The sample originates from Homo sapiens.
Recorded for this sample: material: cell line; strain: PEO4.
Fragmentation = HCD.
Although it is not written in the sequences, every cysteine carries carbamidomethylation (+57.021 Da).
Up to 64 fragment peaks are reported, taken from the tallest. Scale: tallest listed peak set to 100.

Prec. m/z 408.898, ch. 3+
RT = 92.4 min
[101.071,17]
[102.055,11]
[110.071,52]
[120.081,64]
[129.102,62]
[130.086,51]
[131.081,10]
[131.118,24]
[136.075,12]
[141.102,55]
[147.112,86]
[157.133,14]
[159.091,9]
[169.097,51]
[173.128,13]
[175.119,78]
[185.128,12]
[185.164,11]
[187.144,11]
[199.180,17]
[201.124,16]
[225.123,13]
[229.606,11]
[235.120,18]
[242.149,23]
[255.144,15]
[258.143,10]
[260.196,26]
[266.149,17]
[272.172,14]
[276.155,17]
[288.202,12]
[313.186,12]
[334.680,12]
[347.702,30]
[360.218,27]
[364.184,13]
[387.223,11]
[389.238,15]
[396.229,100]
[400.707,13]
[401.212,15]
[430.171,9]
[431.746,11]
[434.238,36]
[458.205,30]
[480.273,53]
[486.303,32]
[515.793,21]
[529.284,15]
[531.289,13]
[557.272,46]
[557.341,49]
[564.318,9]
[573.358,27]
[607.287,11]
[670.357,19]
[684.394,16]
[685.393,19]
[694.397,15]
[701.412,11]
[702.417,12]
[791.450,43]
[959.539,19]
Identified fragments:
* 110.071 = imm H
* 175.119 = y1+
* 255.144 = y2-NH3+
* 266.149 = b3+
* 272.172 = y2+
* 334.680 = b7++
* 347.702 = y6++
* 387.223 = y7-H2O++
* 396.229 = y7++
* 431.746 = y8++
* 434.238 = b5+
* 480.273 = y9++
* 486.303 = y4+
* 515.793 = y10++
* 531.289 = b6+
* 557.341 = y5+
* 564.318 = y11++
* 694.397 = y6+
* 791.450 = y7+
* 959.539 = y9+
What it could be: {"PPAPAPHATLPR": "99%"}
Modifications: none | Chemical formula: C56H89N17O14 | Monoisotopic mass: 1223.6775 Da | Backbone bonds with an ion: 10 of 11 | From protein: Fatty acid synthase (FASN, P49327) | Precursor neutral mass: 1223.672 Da